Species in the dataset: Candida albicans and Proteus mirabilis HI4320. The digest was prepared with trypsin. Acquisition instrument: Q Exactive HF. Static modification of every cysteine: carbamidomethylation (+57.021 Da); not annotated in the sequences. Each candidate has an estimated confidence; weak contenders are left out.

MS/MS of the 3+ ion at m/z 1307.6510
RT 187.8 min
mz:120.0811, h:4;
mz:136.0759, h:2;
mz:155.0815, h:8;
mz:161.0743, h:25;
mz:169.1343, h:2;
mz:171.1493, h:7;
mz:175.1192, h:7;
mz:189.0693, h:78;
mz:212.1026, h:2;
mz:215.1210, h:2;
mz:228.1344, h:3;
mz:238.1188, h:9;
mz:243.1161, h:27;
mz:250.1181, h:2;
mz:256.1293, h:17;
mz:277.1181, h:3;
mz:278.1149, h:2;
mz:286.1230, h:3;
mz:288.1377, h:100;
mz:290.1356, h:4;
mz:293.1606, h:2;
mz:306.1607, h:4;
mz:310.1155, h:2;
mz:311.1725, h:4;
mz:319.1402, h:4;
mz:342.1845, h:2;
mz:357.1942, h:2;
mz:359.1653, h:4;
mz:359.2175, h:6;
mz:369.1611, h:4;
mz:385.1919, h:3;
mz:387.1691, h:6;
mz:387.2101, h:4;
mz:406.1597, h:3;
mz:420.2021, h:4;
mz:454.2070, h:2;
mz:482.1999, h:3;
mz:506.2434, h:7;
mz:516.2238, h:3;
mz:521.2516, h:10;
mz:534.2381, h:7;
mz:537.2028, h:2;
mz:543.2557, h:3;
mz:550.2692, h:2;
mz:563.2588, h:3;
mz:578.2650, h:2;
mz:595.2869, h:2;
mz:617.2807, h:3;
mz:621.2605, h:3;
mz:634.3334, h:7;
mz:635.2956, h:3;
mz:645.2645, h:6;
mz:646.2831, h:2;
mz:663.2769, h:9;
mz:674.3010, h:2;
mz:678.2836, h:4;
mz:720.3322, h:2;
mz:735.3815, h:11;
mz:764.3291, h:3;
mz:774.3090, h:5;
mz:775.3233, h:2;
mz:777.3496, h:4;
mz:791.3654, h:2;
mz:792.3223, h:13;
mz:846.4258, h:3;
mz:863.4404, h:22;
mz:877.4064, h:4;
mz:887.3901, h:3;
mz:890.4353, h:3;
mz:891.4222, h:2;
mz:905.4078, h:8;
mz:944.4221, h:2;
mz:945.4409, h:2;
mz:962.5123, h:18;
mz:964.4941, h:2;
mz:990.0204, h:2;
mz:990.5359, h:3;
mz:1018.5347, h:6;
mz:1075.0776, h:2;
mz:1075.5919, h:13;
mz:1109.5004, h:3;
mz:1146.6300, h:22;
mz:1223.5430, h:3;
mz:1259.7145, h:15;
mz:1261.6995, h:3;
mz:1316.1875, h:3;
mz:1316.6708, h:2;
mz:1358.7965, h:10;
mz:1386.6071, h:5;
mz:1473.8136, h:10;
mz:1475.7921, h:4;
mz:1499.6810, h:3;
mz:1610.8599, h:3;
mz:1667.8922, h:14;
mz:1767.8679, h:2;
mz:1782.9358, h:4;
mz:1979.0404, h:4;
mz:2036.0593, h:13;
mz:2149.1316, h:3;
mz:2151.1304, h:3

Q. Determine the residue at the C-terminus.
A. Arginine, written R.

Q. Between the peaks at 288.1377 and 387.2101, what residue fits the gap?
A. Observed 99.0724, residue mass 99.0684, matched to valine (V).

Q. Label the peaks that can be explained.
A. 175.1192 [y1 +R]; 306.1607 [y2 +M]; 420.2021 [y3 +N]; 521.2516 [y4 +T]; 634.3334 [y5 +L]; 735.3815 [y6 +T]; 863.4404 [y7 +Q]; 962.5123 [y8 +V]; 1075.5919 [y9 +L]; 1146.6300 [y10 +A]; 1259.7145 [y11 +I]; 1473.8136 [y13 +DV]; 1610.8599 [y14 +H]; 1667.8922 [y15 +G]; 1979.0404 [y18 +PVD]; 990.0204 [y18++]; 2036.0593 [y19 +G]; 1018.5347 [y19++]; 2149.1316 [y20 +I]; 1075.0776 [y20++]; 1767.8679 [y32++]; 189.0693 [b2 +GM]; 288.1377 [b3 +V]; 387.2101 [b4 +V]; 161.0743 [a2]; 155.0815 [int. PG]; 228.1344 [int. VQ]; 238.1188 [int. PGT-H2O]; 250.1181 [int. NY-CO]; 256.1293 [int. PGT]; 277.1181 [int. FE]; 278.1149 [int. NY]; 310.1155 [int. DGH]; 319.1402 [int. GFN]; 387.1691 [int. PGTM]; 406.1597 [int. FEE]; 482.1999 [int. GFNY]; 534.2381 [int. PGTMF]; 537.2028 [int. MFEE]; 621.2605 [int. PVDGHD]; 663.2769 [int. PGTMFE]; 120.0811 [imm F]; 136.0759 [imm Y]

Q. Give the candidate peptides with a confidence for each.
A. GMVVPGTMFEELGFNYIGPVDGHDVIALVQTLTNMR
Conf.: 99%

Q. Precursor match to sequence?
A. The m/z calculates to 1307.6510, so the error is 0.0 ppm.

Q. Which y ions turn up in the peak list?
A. y1, y2, y3, y4, y5, y6, y7, y8, y9, y10, y11, y13, y14, y15, y18, y19, y20 and y32.

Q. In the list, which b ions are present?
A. b2, b3 and b4.

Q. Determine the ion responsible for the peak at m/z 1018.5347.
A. The identity of the m/z 1018.5347 peak is y19++: the last 19 residues (GPVDGHDVIALVQTLTNMR), charge 2+.